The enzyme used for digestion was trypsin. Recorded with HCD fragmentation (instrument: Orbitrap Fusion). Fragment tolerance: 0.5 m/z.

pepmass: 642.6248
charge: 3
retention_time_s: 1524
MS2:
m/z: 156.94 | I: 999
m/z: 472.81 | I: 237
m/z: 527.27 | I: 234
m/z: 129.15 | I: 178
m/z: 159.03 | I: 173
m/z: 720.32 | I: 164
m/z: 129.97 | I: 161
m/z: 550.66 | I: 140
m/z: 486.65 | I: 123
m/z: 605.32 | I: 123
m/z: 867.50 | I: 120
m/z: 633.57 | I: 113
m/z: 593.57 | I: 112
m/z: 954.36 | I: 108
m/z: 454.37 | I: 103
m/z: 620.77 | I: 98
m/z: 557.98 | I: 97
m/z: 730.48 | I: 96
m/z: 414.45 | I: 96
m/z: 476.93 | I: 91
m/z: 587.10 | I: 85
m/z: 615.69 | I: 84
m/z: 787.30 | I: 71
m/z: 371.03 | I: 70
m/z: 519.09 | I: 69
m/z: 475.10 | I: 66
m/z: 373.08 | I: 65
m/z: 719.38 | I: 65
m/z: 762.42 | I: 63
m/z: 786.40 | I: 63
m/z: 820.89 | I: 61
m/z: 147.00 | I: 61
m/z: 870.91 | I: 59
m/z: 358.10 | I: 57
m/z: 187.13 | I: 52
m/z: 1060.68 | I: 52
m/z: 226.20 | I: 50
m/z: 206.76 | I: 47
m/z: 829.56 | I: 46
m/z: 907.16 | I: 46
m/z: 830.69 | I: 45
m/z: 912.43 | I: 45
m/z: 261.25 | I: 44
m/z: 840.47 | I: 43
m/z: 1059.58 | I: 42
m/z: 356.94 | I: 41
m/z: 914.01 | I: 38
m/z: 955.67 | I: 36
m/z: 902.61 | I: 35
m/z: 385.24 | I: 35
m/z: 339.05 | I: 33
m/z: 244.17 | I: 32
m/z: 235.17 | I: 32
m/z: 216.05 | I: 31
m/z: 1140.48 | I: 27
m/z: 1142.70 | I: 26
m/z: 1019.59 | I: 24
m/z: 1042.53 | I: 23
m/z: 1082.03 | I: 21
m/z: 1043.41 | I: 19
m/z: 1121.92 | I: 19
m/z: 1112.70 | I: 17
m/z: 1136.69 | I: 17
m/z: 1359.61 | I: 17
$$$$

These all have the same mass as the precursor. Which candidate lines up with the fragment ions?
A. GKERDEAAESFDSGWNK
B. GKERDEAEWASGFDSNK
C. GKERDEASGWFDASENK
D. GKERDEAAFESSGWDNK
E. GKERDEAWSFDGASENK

E

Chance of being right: 99%
Fragment matches: y1-H2O = 129.15; Imm-W = 159.03; y7 = 720.32; b8++ = 486.65; y6 = 605.32; y8 = 867.50; y9 = 954.36; b4-NH3 or b12-H2O+++ = 454.37; y3-NH3 = 373.08; y13-H2O++ = 719.38; b7 = 786.40; y1 = 147.00; y15++ = 870.91; y2 = 261.25; b9 = 1059.58; y2-NH3 = 244.17; y10 = 1140.48; b9-NH3 = 1042.53; b9-NH3 iso1 = 1043.41